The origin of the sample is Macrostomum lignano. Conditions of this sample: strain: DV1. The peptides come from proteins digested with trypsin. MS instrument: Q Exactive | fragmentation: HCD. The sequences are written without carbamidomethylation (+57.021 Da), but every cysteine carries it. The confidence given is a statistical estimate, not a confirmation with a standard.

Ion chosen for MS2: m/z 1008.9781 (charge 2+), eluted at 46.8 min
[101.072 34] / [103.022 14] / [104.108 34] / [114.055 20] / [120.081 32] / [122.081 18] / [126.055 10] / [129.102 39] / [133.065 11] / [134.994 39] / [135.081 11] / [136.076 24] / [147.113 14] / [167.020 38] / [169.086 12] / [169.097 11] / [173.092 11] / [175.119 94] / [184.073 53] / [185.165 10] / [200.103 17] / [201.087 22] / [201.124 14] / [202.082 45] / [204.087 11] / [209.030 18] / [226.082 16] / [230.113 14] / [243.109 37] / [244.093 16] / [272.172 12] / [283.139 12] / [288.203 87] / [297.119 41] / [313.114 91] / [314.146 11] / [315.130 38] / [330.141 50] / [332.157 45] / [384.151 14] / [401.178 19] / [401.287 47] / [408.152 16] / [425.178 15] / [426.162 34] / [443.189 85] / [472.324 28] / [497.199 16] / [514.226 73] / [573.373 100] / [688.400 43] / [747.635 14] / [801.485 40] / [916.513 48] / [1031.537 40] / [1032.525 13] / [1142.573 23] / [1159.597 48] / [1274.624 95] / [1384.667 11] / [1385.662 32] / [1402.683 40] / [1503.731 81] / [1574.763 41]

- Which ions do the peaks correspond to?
  y1+	175.119
y2+	288.203
y3+	401.287
y4+	472.324
y5+	573.373
y6+	688.400
y7+	801.485
y8+	916.513
y9+	1031.537
y10+	1159.597
y11+	1274.624
y12+	1402.683
y13+	1503.731
y14+	1574.763
b1+	114.055
b2+	201.087
b3+	315.130
b4+	443.189
b5+	514.226
y10-NH3+	1142.573
y12-H2O+	1384.667
y12-NH3+	1385.662
b3-H2O+	297.119
b4-H2O+	425.178
b4-NH3+	426.162
b5-NH3+	497.199
a2+	173.092
internal-SN-H2O	184.073
internal-QA	200.103
internal-SN	202.082
internal-TQ	230.113
internal-NQ	243.109
internal-QD	244.093
internal-NQA	314.146
internal-SNQ	330.141
internal-SNQA	401.178
imm. Q	101.072

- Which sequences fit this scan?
  (ac)-ASNQATQDQDDLDTAILR
Confidence: 99%

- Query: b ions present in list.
  b1, b2, b3, b4 and b5.

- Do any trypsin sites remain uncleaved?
  None were missed.

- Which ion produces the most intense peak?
  The identity of the m/z 573.373 peak is y5+: the last 5 residues (TAILR), charge 1+.